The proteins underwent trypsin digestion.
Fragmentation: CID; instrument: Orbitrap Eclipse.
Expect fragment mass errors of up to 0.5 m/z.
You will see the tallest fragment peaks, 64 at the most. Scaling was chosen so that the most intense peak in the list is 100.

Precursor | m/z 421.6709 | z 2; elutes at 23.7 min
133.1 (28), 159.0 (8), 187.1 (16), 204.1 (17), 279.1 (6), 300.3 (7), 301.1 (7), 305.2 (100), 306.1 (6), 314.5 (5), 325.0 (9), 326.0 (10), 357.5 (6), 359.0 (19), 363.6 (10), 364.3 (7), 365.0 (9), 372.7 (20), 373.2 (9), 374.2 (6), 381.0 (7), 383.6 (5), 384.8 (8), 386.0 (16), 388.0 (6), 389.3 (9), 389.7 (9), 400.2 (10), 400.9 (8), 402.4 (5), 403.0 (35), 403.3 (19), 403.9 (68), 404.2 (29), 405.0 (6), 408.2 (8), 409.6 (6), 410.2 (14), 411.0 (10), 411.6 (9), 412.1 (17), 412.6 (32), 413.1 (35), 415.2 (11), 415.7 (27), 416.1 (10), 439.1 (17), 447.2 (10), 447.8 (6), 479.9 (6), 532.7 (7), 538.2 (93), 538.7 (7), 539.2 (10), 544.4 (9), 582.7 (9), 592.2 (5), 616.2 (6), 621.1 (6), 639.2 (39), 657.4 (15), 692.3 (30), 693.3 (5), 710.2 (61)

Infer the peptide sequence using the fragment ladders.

Precursor m/z 421.6709 at 2+ works out to 841.327 Da neutral mass.

y series, C-terminal residue first, counted from water plus a proton (19.018):
y1 133.1: +114.1 = N
y2 204.1: +71.0 = A
y3 305.2: +101.1 = T
y4 404.2: +99.0 = V
Remainder from the last y ion to MH+: 438.1 = an unread stretch

With a proton (1.007) as the starting point, the b ladder from the N-terminus reads:
b2 279.1: +278.1 = possibly D + Y, or F + M, or M + M(+15.99)
b3 439.1: +160.0 = C(+57.02)
b4 538.2: +99.1 = V
b5 639.2: +101.0 = T
b6 710.2: +71.0 = A
From the end of the b ladder to the whole peptide (MH+, less water): 114.1 = N

Sequence with mass gaps: [278.1]C(+57.02)VTAN.

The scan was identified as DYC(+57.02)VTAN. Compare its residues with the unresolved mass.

The gap of 278.1 is DY, calculated 278.090.
Its calculated mass is 841.328 Da, and the precursor gives 841.327.

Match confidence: 98%
Assigned peaks:
133.1: y1
204.1: y2
305.2: y3
404.2: y4
279.1: b2
439.1: b3
538.2: b4
639.2: b5
710.2: b6
187.1: y2-NH3
621.1: b5-H2O
692.3: b6-H2O
413.1: p-H2O++
693.3: b6-H2O M+1